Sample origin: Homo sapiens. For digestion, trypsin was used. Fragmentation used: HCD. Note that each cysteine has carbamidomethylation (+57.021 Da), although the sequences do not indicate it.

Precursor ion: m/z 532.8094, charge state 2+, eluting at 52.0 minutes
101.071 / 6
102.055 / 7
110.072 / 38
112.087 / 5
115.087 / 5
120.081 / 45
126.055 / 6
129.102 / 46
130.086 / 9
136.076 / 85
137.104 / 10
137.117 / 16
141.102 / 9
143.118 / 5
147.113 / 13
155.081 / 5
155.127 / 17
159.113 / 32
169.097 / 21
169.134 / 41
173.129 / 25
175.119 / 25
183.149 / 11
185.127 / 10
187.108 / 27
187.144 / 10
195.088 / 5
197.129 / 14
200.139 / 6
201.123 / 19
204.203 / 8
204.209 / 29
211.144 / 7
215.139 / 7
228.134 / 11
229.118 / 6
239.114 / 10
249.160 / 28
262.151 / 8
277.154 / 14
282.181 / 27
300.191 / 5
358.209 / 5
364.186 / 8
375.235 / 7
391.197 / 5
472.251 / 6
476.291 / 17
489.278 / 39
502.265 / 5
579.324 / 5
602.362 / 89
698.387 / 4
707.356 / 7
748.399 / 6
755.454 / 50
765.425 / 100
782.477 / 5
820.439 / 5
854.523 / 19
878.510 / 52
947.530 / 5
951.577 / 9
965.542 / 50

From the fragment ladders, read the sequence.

A neutral mass of 1063.604 Da follows from the precursor at m/z 532.8094 with charge 2+.

Start at 19.018 (water plus a proton) and follow the y series from the C-terminus:
y1 175.119: +156.101 = R
y2 262.151: +87.032 = S
y3 375.235: +113.084 = L/I
y4 489.278: +114.043 = N
y5 602.362: +113.084 = L/I
y6 765.425: +163.063 = Y
y7 878.510: +113.085 = L/I
y8 965.542: +87.032 = S
Between the last y ion and the whole peptide (MH+): 99.07 = V

b ladder, starting at 1.007 for a proton, read from the N-terminus:
b2 187.108: +186.101 = a gap (could be S + V, in either order)
b3 300.191: +113.083 = L/I

Answer: the peptide is VSLYLNLSR, with calculated mass 1063.603 Da. Note that the steps do not separate L from I.

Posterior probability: 99%
Assignments: [(112.087, "Imm-R-NH3"), (136.076, "Imm-Y"), (159.113, "a2"), (169.097, "b2-H2O"), (173.129, "SL-CO internal"), (175.119, "y1"), (187.108, "b2"), (200.139, "LN-CO internal"), (201.123, "SL internal"), (228.134, "LN internal"), (249.160, "LY-CO internal"), (262.151, "y2"), (277.154, "LY internal"), (282.181, "b3-H2O"), (300.191, "b3"), (358.209, "y3-NH3"), (364.186, "SLY internal"), (375.235, "y3"), (391.197, "YLN internal"), (472.251, "y4-NH3"), (489.278, "y4"), (602.362, "y5"), (748.399, "y6-NH3"), (765.425, "y6"), (878.510, "y7"), (947.530, "y8-H2O"), (965.542, "y8")]